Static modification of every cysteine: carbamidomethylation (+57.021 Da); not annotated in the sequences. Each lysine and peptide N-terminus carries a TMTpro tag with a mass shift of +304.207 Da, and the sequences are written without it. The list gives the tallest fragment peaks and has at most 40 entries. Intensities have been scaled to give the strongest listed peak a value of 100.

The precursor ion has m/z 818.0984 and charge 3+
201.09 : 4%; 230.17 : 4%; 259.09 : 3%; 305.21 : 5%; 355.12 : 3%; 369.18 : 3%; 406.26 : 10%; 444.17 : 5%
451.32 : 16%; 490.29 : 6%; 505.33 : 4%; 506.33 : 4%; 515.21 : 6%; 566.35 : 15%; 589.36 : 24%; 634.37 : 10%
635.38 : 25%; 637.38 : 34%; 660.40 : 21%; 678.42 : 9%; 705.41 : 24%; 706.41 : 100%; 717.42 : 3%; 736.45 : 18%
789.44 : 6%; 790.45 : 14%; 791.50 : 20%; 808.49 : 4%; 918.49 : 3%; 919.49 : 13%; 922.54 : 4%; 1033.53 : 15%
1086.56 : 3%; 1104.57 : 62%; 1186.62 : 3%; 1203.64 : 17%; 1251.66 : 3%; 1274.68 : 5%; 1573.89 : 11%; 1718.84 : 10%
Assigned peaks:
  451.32 y1 +K
  566.35 y2 +D
  637.38 y3 +A
  736.45 y4 +V
  490.29 b2 +NA
  589.36 b3 +V
  660.40 b4 +A
  789.44 b5 +E
  918.49 b6 +E
  444.17 internal AEEN
  305.21 cleaved tag
Leading candidate: NAVAEENAVAEENAVADK (99%)
Molecular formula: C91[13C]14H172N24[15N]4O38
Calculated monoisotopic mass: 2451.2738 Da
Matched intensity: 28%
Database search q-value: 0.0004
Protein: Outer kinetochore KNL1 complex subunit ZWINT (Zwint, Q8VIL3)
Residues the ladder does not order: N1-A2, N7-A14

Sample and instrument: This sample is of Rattus norvegicus origin. Conditions of this sample: material: hippocampus; time: young adult (8 weeks old at start); tmt mix: ethanol gavage and water gavage rats; fraction: 7. Protease for the digest: trypsin. Note that the instrument was Q Exactive HF.